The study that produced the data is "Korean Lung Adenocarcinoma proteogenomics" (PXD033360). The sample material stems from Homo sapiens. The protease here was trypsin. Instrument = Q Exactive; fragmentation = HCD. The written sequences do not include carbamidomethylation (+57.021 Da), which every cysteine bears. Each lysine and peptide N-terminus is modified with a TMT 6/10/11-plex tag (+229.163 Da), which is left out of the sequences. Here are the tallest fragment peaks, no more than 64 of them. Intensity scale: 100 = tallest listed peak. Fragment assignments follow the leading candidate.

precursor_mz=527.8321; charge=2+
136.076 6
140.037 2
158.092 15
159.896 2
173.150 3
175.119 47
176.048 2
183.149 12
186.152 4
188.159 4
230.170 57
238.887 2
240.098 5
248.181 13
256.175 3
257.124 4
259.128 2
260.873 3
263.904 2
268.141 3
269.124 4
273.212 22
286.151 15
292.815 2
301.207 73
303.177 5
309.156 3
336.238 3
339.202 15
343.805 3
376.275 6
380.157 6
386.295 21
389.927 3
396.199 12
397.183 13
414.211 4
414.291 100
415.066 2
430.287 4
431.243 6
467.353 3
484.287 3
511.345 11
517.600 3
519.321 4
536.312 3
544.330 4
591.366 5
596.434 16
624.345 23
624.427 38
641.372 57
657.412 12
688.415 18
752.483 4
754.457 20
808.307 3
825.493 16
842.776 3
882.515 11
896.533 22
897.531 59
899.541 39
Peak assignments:
175.119,y1+ +R
303.177,y2+ +Q
641.372,y5+ +PIQ
754.457,y6+ +I
301.207,b1+ +A
414.291,b2+ +I
511.345,b3+ +P
624.427,b4+ +I
752.483,b5+ +Q
158.092,y1-NH3+
286.151,y2-NH3+
414.211,y3-NH3+
624.345,y5-NH3+
273.212,a1+
386.295,a2+
596.434,a4+
519.321,prec-NH3++
257.124,internal QQ
339.202,internal PIQ
230.170,intact tag
ID: AIPIQQR [high, 99%]
Modifications: only the fixed ones
Chemical formula: C44[13C]4H84N13[15N]O12
Monoisotopic mass: 1053.6498 Da
Share of listed intensity explained: 62%
Bond coverage: 6 of 6
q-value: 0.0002
Source protein: Utrophin (UTRN, P46939)
Neutral mass: 1053.650 Da
Stretches of unproven order: none